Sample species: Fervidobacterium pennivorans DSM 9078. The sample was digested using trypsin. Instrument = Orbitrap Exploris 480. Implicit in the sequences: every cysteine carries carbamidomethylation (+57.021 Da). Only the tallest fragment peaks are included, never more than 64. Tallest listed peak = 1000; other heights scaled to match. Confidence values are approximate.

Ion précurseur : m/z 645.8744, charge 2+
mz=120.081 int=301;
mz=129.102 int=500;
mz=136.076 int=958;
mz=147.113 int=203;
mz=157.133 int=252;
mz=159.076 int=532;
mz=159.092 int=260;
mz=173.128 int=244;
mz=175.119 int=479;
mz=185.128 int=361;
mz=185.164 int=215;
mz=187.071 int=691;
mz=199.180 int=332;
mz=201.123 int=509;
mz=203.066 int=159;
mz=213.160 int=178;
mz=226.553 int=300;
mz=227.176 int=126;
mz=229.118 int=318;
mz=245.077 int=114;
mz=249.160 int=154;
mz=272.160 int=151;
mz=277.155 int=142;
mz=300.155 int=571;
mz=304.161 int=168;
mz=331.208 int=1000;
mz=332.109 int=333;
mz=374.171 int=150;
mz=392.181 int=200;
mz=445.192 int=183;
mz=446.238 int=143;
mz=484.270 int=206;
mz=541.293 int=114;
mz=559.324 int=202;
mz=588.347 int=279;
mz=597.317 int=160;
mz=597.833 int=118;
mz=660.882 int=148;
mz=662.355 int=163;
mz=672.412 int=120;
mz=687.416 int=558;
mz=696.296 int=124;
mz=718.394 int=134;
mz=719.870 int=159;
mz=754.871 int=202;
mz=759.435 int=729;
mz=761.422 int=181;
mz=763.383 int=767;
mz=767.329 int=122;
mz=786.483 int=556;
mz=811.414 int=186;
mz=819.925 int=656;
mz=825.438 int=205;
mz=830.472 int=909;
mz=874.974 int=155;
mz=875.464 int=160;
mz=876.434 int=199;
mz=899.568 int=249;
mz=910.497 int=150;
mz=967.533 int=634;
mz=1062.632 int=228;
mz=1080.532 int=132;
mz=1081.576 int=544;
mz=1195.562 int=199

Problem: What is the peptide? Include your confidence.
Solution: EVYLVVSGIGVR [very high, 99%]

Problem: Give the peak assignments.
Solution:
mz,ion
175.119,y1
331.208,y3
588.347,y6
687.416,y7
786.483,y8
899.568,y9
1062.632,y10
229.118,b2
392.181,b3
374.171,b3-H2O
201.123,a2
136.076,imm(Y)